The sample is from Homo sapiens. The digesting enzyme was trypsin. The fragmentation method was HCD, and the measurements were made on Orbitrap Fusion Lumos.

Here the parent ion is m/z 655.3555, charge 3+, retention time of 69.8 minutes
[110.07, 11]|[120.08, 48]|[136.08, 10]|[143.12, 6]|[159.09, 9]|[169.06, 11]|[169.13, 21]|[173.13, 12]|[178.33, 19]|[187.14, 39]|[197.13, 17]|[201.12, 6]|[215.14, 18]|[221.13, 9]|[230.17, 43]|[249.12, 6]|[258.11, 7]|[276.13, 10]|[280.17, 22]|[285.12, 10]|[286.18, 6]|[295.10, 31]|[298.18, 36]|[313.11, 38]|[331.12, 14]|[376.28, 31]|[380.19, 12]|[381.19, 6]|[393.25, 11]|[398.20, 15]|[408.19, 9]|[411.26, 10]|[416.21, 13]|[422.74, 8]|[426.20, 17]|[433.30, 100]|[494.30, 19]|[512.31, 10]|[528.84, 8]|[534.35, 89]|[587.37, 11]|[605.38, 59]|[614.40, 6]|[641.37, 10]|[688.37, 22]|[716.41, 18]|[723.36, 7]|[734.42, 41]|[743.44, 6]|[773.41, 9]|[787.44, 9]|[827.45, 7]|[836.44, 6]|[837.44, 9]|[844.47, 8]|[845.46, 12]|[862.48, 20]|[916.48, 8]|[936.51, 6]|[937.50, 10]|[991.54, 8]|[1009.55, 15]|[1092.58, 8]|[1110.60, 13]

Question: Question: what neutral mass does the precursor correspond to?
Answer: Applying (m/z − 1.00728) × 3 yields 1963.045 Da.

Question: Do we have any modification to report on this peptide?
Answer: Yes, report a TMT 6/10/11-plex tag on K17.

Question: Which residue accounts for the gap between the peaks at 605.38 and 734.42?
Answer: The gap is 129.04, which matches glutamate (E), residue mass 129.04.

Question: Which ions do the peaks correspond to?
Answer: 376.28 = y1 +K[TMT6plex], 433.30 = y2 +G, 534.35 = y3 +T, 605.38 = y4 +A, 734.42 = y5 +E, 862.48 = y6 +Q, 1009.55 = y7 +F, 1110.60 = y8 +T, 331.12 = b4, 587.37 = y4-H2O, 716.41 = y5-H2O, 844.47 = y6-H2O, 845.46 = y6-NH3, 422.74 = y6-H2O 2+, 991.54 = y7-H2O, 1092.58 = y8-H2O, 169.06 = b2-H2O, 313.11 = b4-H2O, 426.20 = b5-H2O, 723.36 = b8-H2O, 836.44 = b9-H2O, 937.50 = b10-H2O, 169.13 = int(PV-CO), 173.13 = int(SI-CO), 187.14 = int(TL-CO), 197.13 = int(PV), 201.12 = int(SI), 215.14 = int(TL), 221.13 = int(TF-CO), 249.12 = int(TF), 258.11 = int(QE), 276.13 = int(FQ), 280.17 = int(SIP-H2O), 298.18 = int(SIP), 411.26 = int(IPVT), 512.31 = int(PVTLT), 120.08 = Imm-F, 230.17 = intact tag

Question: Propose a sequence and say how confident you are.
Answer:
- EGGSIPVTLTFQEATGK[TMT6plex]: 0.99

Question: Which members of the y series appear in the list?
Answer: y1, y2, y3, y4, y5, y6, y7 and y8.

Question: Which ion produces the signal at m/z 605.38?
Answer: The ion at m/z 605.38 is y4, corresponding to the last 4 residues (ATGK), charge 1+.